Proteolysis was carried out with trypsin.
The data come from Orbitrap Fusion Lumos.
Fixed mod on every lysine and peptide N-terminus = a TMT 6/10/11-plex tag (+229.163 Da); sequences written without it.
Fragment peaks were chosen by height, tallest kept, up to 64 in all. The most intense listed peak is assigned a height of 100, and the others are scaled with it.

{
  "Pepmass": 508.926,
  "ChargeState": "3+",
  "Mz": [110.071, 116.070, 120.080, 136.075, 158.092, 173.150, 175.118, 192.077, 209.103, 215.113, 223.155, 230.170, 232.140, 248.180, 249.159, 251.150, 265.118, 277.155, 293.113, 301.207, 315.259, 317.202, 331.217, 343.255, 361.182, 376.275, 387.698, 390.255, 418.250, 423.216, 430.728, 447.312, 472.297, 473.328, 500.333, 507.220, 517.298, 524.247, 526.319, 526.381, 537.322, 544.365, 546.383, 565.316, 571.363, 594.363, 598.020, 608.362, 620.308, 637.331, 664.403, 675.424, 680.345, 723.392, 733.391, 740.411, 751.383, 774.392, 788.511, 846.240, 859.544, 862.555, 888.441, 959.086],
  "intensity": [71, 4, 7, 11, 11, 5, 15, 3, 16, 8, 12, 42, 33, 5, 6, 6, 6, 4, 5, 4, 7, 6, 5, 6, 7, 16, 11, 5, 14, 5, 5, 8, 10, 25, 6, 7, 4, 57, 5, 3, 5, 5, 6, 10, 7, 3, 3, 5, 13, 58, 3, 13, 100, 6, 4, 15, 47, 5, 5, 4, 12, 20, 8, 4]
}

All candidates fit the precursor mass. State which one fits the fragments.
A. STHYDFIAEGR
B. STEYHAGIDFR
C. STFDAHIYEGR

Result: C, STFDAHIYEGR.

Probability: 99%
Fragment assignments: 680.345 (b4+); 110.071 (immonium H); 637.331 (y5+); 524.247 (y4+); 751.383 (b5+); 230.170 (tag ion); 232.140 (y2+); 209.103 (internal-AH); 175.118 (y1+); 418.250 (b2+); 620.308 (y5-NH3+); 223.155 (internal-HI-CO); 387.698 (y6++); 136.075 (immonium Y); 158.092 (y1-NH3+); 565.316 (b3+); 888.441 (b6+); 215.113 (y2-NH3+); 120.080 (immonium F); 361.182 (y3+); 507.220 (y4-NH3+); 317.202 (b1+); 249.159 (internal-IY-CO); 723.392 (a5+); 251.150 (internal-HI); 265.118 (internal-YE-CO); 293.113 (internal-YE); 390.255 (a2+); 537.322 (a3+); 423.216 (y7++); 774.392 (y6+); 277.155 (internal-IY)